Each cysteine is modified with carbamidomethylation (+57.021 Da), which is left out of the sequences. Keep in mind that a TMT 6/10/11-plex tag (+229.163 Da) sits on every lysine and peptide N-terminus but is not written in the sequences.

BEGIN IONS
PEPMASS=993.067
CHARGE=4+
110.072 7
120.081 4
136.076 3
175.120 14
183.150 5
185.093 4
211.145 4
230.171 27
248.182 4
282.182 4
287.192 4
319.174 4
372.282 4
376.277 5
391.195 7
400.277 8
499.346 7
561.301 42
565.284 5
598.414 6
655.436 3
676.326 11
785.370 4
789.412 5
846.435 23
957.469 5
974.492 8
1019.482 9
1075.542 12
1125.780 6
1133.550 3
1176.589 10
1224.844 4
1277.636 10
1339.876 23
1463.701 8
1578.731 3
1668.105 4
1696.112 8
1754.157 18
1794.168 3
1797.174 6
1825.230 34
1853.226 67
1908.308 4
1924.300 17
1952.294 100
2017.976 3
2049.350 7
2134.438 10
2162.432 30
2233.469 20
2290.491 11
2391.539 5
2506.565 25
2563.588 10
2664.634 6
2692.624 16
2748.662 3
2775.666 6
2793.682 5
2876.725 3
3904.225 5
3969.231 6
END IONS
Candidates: {"GIVVGIKVDKGVVPLAGTDGETTTQGLDGLSER": "almost certain"}
Mods: only the fixed ones; Formula: C165[13C]12H301N42[15N]3O56; Calculated monoisotopic mass: 3968.2402 Da; Share of listed intensity explained: 88%; Cleavages seen: 28 of 32; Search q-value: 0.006; From protein: Fructose-bisphosphate aldolase C (ALDOC, P09972); Observed mass: 3968.239 Da; Order not shown by the fragments: I6-K7, K10-G11, G29-L30, S31-E32
Ions assigned: y1 175.120, int. PL-CO 183.150, int. PL 211.145, cleaved tag 230.171, int. PLA 282.182, b1 287.192, a2 372.282, y3 391.195, b2 400.277, b3 499.346, y5 561.301, b4 598.414, b5 655.436, y6 676.326, y7 789.412, y8 846.435, y9-NH3 957.469, y9 974.492, y10 1075.542, b7 1125.780, y11 1176.589, b8 1224.844, y12 1277.636, b9 1339.876, y14 1463.701, y15 1578.731, b11 1754.157, a12 1825.230, b12 1853.226, a13 1924.300, b13 1952.294, y20 2017.976, b14 2049.350, a15 2134.438, b15 2162.432, b16 2233.469, b17 2290.491, b18 2391.539, b19 2506.565, b20 2563.588, a21 2664.634, b21 2692.624, b22-H2O 2775.666, b22 2793.682, b23-H2O 2876.725

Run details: The sample was sourced from Homo sapiens. Cleavage enzyme: trypsin. Spectra were acquired on Q Exactive HF-X. Fragment peaks have been charge-reduced to 1+ wherever their charge could be determined.